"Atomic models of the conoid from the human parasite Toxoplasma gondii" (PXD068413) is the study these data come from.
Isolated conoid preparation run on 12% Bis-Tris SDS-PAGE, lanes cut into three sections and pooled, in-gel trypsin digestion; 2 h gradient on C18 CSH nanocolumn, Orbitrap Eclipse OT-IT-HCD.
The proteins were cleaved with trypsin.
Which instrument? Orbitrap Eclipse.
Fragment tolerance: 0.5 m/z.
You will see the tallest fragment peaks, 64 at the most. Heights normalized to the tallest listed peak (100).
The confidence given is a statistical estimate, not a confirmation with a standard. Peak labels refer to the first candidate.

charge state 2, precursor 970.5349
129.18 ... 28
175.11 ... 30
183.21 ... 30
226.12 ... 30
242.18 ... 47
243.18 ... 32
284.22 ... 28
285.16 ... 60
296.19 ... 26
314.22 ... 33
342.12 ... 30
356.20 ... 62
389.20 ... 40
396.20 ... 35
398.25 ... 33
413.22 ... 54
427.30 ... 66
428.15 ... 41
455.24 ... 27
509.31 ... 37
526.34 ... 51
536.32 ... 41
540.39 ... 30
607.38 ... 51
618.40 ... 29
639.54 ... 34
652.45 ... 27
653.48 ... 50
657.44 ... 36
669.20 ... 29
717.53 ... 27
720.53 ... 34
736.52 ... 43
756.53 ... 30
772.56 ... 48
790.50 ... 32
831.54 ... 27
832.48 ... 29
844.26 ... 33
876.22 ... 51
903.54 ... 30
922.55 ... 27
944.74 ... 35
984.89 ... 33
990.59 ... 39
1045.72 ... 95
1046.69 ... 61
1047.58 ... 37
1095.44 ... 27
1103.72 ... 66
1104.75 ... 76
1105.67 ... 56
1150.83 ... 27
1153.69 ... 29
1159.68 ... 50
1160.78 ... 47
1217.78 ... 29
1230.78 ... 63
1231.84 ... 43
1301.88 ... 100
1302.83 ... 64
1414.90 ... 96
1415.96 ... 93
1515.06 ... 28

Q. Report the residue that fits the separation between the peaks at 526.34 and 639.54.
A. The gap amounts to 113.20; the matching residue is leucine or isoleucine (L/I) at residue mass 113.08.

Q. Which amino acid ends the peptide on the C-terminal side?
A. It is lysine (K).

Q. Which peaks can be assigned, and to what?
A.
- 389.20: y4
- 536.32: y5
- 607.38: y6
- 736.52: y7
- 1045.72: y10
- 1159.68: y11
- 1230.78: y12
- 1301.88: y13
- 1414.90: y14
- 242.18: b2
- 356.20: b3
- 427.30: b4
- 526.34: b5
- 639.54: b6
- 129.18: y1-H2O
- 314.22: y3-H2O
- 831.54: y8-H2O
- 832.48: y8-NH3
- 509.31: b5-NH3
- 1046.69: y10 isotope
- 1231.84: y12 isotope
- 1302.83: y13 isotope
- 1415.96: y14 isotope

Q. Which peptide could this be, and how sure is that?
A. IQNAVIAANPVLEAFGNAK
Confidence: 99%
Not ruled out: none close

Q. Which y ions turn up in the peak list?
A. y4, y5, y6, y7, y10, y11, y12, y13 and y14.

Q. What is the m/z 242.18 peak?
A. The peak at m/z 242.18 is the ion b2, which here means the first 2 residues (IQ), charge 1+.